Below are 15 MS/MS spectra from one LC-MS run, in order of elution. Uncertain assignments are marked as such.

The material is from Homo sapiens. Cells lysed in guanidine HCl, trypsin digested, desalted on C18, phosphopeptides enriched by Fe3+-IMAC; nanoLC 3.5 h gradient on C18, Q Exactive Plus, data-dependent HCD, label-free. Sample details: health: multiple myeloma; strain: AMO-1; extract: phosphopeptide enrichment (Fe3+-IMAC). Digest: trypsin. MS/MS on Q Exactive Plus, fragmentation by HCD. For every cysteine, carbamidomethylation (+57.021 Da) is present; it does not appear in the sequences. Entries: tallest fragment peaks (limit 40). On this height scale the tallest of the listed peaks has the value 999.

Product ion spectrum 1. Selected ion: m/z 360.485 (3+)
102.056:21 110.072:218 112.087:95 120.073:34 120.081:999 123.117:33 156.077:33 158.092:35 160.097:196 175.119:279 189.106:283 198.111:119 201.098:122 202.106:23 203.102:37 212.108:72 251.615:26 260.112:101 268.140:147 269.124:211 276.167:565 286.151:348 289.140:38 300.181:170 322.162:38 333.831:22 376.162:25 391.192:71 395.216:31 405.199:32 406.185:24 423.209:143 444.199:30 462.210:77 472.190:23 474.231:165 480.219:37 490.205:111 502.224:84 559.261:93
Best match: no confident match

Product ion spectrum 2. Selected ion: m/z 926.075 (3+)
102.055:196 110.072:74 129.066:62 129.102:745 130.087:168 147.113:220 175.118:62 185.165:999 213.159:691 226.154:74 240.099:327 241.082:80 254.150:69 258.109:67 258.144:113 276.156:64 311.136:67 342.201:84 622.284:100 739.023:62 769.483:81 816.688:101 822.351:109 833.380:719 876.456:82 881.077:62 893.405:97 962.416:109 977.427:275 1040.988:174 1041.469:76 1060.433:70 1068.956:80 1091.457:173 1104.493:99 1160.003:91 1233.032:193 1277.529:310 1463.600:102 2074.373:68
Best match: LVEQANS[Phospho]PKHQWGEEEPNSQMEK selected as M+1
How sure: 99%
Identified fragments: E immonium 102.055 | H immonium 110.072 | y1-H2O 129.102 | y1-NH3 130.087 | y1 147.113 | a2 185.165 | b2 213.159 | PK internal 226.154 | EQ-H2O internal 240.099 | EQ internal 258.109 | y2-H2O 258.144 | y2 276.156 | b3 342.201 | y5 622.284 | b7 822.351 | y7 833.380 | y8 962.416 | y16^2+ 977.427 | b18-NH3^2+ 1068.956 | y9 1091.457 | y19-H3PO4^2+ 1104.493 | y21-H3PO4^2+ 1233.032 | y11 1277.529 | y12 1463.600

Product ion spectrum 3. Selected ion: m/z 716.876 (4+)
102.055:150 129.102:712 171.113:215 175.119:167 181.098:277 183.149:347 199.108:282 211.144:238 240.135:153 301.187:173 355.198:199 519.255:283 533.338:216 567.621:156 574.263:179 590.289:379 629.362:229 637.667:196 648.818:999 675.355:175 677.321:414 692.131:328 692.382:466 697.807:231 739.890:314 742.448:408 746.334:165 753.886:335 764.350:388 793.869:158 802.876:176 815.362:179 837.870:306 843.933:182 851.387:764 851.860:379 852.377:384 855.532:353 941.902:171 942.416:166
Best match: T[Phospho]RTSSSETEEKKPEKPLILQSLGPK selected as M+1
How sure: 15%
Next best: TRTSSS[Phospho]ETEEKKPEKPLILQSLGPK selected as M+1, 10%; TRTSS[Phospho]SETEEKKPEKPLILQSLGPK selected as M+1, 10%; TRTS[Phospho]SSETEEKKPEKPLILQSLGPK selected as M+1, 10%
The doubt is over which residue is modified.
Identified fragments, taking the likeliest candidate: E immonium 102.055 | y1-H2O 129.102 | y3 301.187 | y10^2+ 533.338 | y6 629.362 | parent-H3PO4^4+ 692.131 | parent-H3PO4^4+ isotope 692.382 | y7 742.448 | y8 855.532

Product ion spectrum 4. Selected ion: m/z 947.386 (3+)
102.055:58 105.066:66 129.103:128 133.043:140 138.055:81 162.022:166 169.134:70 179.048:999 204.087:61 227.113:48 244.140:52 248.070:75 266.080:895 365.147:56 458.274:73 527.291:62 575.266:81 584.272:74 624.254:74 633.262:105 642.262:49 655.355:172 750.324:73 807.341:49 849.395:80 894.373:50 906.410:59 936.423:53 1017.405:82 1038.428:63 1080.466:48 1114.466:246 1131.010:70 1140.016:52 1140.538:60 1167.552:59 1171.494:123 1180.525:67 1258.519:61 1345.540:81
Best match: SRTLS[Phospho]QS[Phospho]SESGTLSSGPPGHTMEVSC selected as M+1
How sure: 45%
Next best: SRTLS[Phospho]QSS[Phospho]ESGTLSSGPPGHTMEVSC selected as M+1, 30%; SRTLS[Phospho]QSSES[Phospho]GTLSSGPPGHTMEVSC selected as M+1, 10%
The doubt is over which residue is modified.
Identified fragments, taking the likeliest candidate: E immonium 102.055 | C(cam) immonium 133.043 | y1 179.048 | b2-NH3 227.113 | b2 244.140 | y2-H2O 248.070 | y2 266.080 | y3 365.147 | b4 458.274 | b5-H3PO4 527.291 | b12-H3PO4^2+ 642.262 | b6-H3PO4 655.355 | y9 1017.405 | b9-H3PO4 1038.428 | y10 1114.466 | y11 1171.494 | y12 1258.519 | y13 1345.540

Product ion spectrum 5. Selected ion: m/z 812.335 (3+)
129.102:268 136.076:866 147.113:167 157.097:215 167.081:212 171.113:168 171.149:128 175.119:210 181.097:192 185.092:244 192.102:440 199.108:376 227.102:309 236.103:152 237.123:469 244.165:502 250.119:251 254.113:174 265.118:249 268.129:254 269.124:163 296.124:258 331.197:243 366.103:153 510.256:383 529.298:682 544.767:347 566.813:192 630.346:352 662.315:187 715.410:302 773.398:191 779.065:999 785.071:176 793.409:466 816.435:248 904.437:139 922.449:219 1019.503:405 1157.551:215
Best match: YTPTSPSYS[Phospho]PSS[Phospho]PEYTPTSPK selected as M+1
How sure: 40%
Next best: YTPTS[Phospho]PSYSPSS[Phospho]PEYTPTSPK selected as M+1, 20%; YTPTSPS[Phospho]YSPSS[Phospho]PEYTPTSPK selected as M+1, 10%; YTPTS[Phospho]PSYS[Phospho]PSSPEYTPTSPK selected as M+1, 10%
The doubt is over which residue is modified.
Identified fragments, taking the likeliest candidate: y1-H2O 129.102 | Y immonium 136.076 | y1 147.113 | y3-H2O^2+ 157.097 | SP-H2O internal 167.081 | TP-CO internal 171.113 | TP-H2O internal 181.097 | SP internal 185.092 | TP internal 199.108 | PE internal 227.102 | a2 237.123 | y2 244.165 | b2 265.118 | y3 331.197 | y9^2+ 510.256 | y5 529.298 | y10-H3PO4^2+ 544.767 | y6 630.346 | y7 793.409 | y8-H2O 904.437 | y8 922.449 | y9 1019.503

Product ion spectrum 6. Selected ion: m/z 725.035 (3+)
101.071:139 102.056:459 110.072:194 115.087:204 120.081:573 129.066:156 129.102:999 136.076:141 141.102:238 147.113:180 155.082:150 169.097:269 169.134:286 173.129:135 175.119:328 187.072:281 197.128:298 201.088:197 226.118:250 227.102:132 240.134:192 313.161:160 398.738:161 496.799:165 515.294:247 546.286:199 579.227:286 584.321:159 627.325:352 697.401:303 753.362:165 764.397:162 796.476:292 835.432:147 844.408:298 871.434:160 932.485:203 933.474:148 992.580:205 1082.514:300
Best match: KYEQGFITDPVVLS[Phospho]PKDR selected as M+1
How sure: 90%
Identified fragments: Q immonium 101.071 | E immonium 102.056 | F immonium 120.081 | Y immonium 136.076 | y1 175.119 | y7-H3PO4^2+ 398.738 | y9-H3PO4^2+ 496.799 | y4 515.294 | y5-H3PO4 584.321 | y6-H3PO4 697.401 | b6 753.362 | y7-H3PO4 796.476 | b16-NH3^2+ 933.474 | y9-H3PO4 992.580 | b9 1082.514

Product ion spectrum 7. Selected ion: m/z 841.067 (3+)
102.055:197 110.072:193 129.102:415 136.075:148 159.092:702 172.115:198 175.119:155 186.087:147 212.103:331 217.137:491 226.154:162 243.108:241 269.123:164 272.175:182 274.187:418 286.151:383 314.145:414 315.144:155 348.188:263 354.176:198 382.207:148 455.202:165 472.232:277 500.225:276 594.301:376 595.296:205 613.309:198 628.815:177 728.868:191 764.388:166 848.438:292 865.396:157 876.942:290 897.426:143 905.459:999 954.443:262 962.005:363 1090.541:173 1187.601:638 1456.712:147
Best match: GGAGAWLGGPAASLS[Phospho]PPKGSSASQGGSK selected as M+1
How sure: 95%
Identified fragments: y1-H2O 129.102 | W immonium 159.092 | b3 186.087 | GGP internal 212.103 | PK internal 226.154 | b4 243.108 | a5 286.151 | b5 314.145 | GAW internal 315.144 | y4 348.188 | a6 472.232 | b6 500.225 | y13^2+ 594.301 | b7-H2O 595.296 | b7 613.309 | y14-H3PO4^2+ 628.815 | y16-H3PO4^2+ 728.868 | y17-H3PO4^2+ 764.388 | y19-H3PO4^2+ 848.438 | y10 865.396 | y20-H3PO4^2+ 876.942 | y19^2+ 897.426 | y21-H3PO4^2+ 905.459 | y21^2+ 954.443 | y22-H3PO4^2+ 962.005 | y12 1090.541 | y13 1187.601

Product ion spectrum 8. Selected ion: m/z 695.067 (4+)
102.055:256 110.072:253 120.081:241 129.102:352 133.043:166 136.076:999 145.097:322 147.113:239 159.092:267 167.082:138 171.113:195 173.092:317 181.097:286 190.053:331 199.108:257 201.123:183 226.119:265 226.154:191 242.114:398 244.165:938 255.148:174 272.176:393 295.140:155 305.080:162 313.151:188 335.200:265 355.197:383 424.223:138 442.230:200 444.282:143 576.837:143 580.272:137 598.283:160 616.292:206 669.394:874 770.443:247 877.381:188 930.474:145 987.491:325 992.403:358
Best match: TASISSS[Phospho]PSEGTPTVGSYGCTPQSLPK selected as M+1
How sure: 35%
Next best: TAS[Phospho]ISSSPSEGTPTVGSYGCTPQSLPK selected as M+1, 20%; TASISSSPSEGT[Phospho]PTVGSYGCTPQSLPK selected as M+1, 10%
The doubt is over which residue is modified.
Identified fragments, taking the likeliest candidate: E immonium 102.055 | y1-H2O 129.102 | C(cam) immonium 133.043 | Y immonium 136.076 | a2 145.097 | y1 147.113 | TP-CO internal 171.113 | b2 173.092 | TP-H2O internal 181.097 | TP internal 199.108 | SI internal 201.123 | PQ internal 226.119 | y2-H2O 226.154 | b3-H2O 242.114 | y2 244.165 | PQS-H2O internal 295.140 | PQS internal 313.151 | y6^2+ 335.200 | b4-H2O 355.197 | b5-H2O 442.230 | y4 444.282 | b7-H3PO4 616.292 | y6 669.394 | y7 770.443 | y8 930.474 | y9 987.491

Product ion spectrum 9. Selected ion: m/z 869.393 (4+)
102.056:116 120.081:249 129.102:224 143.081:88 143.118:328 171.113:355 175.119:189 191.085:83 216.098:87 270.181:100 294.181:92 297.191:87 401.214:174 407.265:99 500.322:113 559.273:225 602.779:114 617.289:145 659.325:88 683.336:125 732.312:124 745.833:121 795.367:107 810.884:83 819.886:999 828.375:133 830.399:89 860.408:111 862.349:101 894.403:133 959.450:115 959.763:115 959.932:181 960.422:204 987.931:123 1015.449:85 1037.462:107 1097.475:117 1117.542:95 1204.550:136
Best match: AVVTEPAKGEEAFQMS[Phospho]EVDEESGLKDSEPER selected as M+1
How sure: 90%
Identified fragments: E immonium 102.056 | F immonium 120.081 | a2 143.118 | b2 171.113 | y1 175.119 | b3 270.181 | PAK internal 297.191 | y3 401.214 | y10^2+ 559.273 | y5 617.289 | y6 732.312 | y13^2+ 745.833 | y14^2+ 795.367 | y7 860.408 | y16-H3PO4^2+ 894.403 | y19-H3PO4^2+ 1097.475 | y10 1117.542

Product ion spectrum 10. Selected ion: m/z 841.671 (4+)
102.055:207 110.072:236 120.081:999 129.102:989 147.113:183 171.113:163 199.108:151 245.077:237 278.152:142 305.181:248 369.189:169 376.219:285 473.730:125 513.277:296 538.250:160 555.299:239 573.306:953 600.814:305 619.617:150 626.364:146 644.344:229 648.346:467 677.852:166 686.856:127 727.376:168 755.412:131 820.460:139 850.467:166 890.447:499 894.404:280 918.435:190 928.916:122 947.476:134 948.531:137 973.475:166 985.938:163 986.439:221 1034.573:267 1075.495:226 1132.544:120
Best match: VKKQELANSSDATLPDRPLS[Phospho]PPLT[Phospho]APPTMK selected as M+1
How sure: 85%
Identified fragments: E immonium 102.055 | y1-H2O 129.102 | y1 147.113 | y2 278.152 | PDR internal 369.189 | y5-H2O 555.299 | y5 573.306 | b11^2+ 600.814 | y6 644.344 | b13-H2O^2+ 677.852 | b13^2+ 686.856 | y7-H3PO4 727.376 | y16-H3PO4^2+ 890.447 | y10-H3PO4 1034.573 | y10 1132.544

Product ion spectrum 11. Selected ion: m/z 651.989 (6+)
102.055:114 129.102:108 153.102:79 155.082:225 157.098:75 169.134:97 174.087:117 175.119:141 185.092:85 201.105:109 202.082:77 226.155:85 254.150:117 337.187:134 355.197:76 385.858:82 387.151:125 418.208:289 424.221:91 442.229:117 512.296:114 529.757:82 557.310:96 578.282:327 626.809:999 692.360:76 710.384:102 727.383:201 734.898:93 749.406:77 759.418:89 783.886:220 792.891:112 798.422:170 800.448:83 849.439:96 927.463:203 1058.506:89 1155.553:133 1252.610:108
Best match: NSPVTKT[Phospho]PPRDLPTIPGVTSPSSDEPPMEASQSHLR selected as M+1
How sure: 60%
Next best: NSPVT[Phospho]KTPPRDLPTIPGVTSPSSDEPPMEASQSHLR selected as M+1, 15%; NS[Phospho]PVTKTPPRDLPTIPGVTSPSSDEPPMEASQSHLR selected as M+1, 10%; NSPVTKTPPRDLPT[Phospho]IPGVTSPSSDEPPMEASQSHLR selected as M+1, 5%
The doubt is over which residue is modified.
Identified fragments, taking the likeliest candidate: E immonium 102.055 | GV-CO internal 129.102 | PG internal 155.082 | GV internal 157.098 | a2 174.087 | y1 175.119 | SP internal 185.092 | b2 202.082 | PGV internal 254.150 | PGVT internal 355.197 | y10^3+ 385.858 | PSSD internal 387.151 | y11^3+ 418.208 | PGVTS internal 442.229 | y4 512.296 | y9^2+ 529.757 | y10^2+ 578.282 | y11^2+ 626.809 | b7-H3PO4 710.384 | y6 727.383 | b14-H2O^2+ 783.886 | b14^2+ 792.891 | y7 798.422 | b15-H3PO4^2+ 800.448 | b15^2+ 849.439 | y8 927.463 | y9 1058.506 | y10 1155.553 | y11 1252.610

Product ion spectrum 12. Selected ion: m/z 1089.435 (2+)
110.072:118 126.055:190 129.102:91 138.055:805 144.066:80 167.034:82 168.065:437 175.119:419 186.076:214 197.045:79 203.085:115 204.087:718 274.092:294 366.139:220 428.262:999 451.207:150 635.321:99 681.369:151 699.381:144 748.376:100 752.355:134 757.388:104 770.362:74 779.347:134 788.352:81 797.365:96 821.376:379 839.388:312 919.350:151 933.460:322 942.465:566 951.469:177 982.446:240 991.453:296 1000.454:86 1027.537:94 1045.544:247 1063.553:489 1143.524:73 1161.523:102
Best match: AMVS[Phospho]PFHS[Phospho]PPSTPSS[Phospho]PGVR
How sure: 55%
Next best: AMVSPFHS[Phospho]PPST[Phospho]PSS[Phospho]PGVR, 15%; AMVSPFHS[Phospho]PPS[Phospho]TPSS[Phospho]PGVR, 5%; AMVS[Phospho]PFHS[Phospho]PPST[Phospho]PSSPGVR, 5%
The doubt is over which residue is modified.
Identified fragments, taking the likeliest candidate: H immonium 110.072 | y1 175.119 | b2 203.085 | y4 428.262 | y7-H3PO4 681.369 | b7-H3PO4 752.355 | y7 779.347 | b8-H3PO4 919.350 | y11-H3PO4 1063.553 | y11-H2O 1143.524 | y11 1161.523

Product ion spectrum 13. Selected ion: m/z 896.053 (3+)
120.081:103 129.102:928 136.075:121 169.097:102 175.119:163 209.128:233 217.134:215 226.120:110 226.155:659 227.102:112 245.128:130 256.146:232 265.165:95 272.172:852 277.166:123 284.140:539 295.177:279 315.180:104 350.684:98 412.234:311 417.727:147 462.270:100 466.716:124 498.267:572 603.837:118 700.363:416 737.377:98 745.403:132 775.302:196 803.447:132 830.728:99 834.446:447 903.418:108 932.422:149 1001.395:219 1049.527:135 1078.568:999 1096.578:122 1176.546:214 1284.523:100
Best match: KPS[Phospho]PSES[Phospho]PEPWKPFPAVS[Phospho]PEPR
How sure: 65%
Next best: KPS[Phospho]PS[Phospho]ESPEPWKPFPAVS[Phospho]PEPR, 15%
The doubt is over which residue is modified.
Identified fragments, taking the likeliest candidate: F immonium 120.081 | PA internal 169.097 | y1 175.119 | b2-NH3 209.128 | PF-CO internal 217.134 | b2 226.155 | PE internal 227.102 | PF internal 245.128 | PW-CO internal 256.146 | y2 272.172 | PW internal 284.140 | b3-H3PO4 295.177 | WK internal 315.180 | PWK internal 412.234 | y8-H3PO4^2+ 417.727 | y8^2+ 466.716 | y4 498.267 | y11-H3PO4^2+ 603.837 | y13-H3PO4^2+ 745.403 | b7-H3PO4 775.302 | y8-H3PO4 834.446 | y8 932.422 | b9-H3PO4 1001.395 | y10-H3PO4 1078.568 | y10 1176.546 | b11-H3PO4 1284.523

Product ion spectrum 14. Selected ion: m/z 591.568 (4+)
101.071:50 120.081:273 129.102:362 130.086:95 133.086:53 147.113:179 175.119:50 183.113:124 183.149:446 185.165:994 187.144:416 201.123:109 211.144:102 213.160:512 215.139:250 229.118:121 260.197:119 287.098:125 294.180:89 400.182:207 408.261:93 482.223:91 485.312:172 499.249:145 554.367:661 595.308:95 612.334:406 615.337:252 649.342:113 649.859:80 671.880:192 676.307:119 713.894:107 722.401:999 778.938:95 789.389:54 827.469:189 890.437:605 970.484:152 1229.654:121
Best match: QQLEKIS[Phospho]LLTDS[Phospho]LLKVFVK selected as M+1
How sure: 25%
Next best: QQLEKIS[Phospho]LLT[Phospho]DSLLKVFVK selected as M+1, 10%
The doubt is over which residue is modified.
Identified fragments, taking the likeliest candidate: a1 101.071 | F immonium 120.081 | y1-H2O 129.102 | y1-NH3 130.086 | y1 147.113 | b4-NH3 482.223 | b4 499.249 | y10^2+ 615.337 | y11^2+ 671.880 | y10 1229.654

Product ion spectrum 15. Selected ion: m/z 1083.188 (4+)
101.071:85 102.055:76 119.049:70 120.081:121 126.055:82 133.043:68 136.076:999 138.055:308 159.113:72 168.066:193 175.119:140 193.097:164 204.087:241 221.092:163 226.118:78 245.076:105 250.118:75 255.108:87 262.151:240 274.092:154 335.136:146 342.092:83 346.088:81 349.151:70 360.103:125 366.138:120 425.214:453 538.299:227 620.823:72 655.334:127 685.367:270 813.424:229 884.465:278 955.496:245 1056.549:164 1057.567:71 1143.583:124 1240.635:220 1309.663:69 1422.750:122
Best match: GYNYDEDFEDDDLYGQSVEDDYCIS[Phospho]PSTAAQFIYSR selected as M+2
How sure: 85%
Identified fragments: Q immonium 101.071 | E immonium 102.055 | F immonium 120.081 | C(cam) immonium 133.043 | Y immonium 136.076 | y1 175.119 | a2 193.097 | b2 221.092 | DE internal 245.076 | y2 262.151 | b3 335.136 | DED-H2O internal 342.092 | DDD internal 346.088 | YGQ internal 349.151 | DED internal 360.103 | y3 425.214 | y4 538.299 | y11^2+ 620.823 | y12-H3PO4^2+ 655.334 | y5 685.367 | y6 813.424 | y7 884.465 | y8 955.496 | y9 1056.549 | y10 1143.583 | y11 1240.635 | y12-H3PO4 1309.663 | y13-H3PO4 1422.750